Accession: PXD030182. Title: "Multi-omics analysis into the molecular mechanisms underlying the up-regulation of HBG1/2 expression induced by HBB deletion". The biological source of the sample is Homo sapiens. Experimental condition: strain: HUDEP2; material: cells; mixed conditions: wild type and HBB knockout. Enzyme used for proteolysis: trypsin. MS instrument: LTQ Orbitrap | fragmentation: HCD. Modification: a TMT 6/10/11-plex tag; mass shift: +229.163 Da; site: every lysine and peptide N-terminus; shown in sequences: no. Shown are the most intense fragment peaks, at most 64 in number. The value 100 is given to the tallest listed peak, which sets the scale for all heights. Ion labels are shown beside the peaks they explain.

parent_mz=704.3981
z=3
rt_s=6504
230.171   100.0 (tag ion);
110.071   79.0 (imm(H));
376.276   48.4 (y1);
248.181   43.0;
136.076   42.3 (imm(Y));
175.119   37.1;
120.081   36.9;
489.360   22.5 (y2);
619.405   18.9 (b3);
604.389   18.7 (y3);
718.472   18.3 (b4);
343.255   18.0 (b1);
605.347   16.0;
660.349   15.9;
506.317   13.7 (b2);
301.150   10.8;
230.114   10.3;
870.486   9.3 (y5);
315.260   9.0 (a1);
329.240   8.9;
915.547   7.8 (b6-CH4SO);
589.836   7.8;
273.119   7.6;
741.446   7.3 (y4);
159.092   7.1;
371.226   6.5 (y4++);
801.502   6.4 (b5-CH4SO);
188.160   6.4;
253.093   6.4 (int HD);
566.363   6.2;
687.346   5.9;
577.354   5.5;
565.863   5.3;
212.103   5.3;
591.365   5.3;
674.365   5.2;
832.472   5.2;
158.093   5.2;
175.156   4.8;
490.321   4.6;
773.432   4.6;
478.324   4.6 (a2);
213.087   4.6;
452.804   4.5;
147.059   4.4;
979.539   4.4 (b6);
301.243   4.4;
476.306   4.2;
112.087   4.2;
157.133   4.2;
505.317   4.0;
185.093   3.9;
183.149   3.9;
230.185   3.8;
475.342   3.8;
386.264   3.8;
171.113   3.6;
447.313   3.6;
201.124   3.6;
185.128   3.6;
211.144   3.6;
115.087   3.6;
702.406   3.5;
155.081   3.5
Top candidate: IYIVM[Oxidation]NYVEHDLK
Conf.: fairly confident
Molecular formula: C92[13C]8H157N19[15N]2O26S; Calculated monoisotopic mass: 2110.1538 Da; Precursor mass error: +8.8 ppm; Bonds covered: 10 of 12; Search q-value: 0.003; Residues whose order the peaks leave open: M5-N6, Y7-V8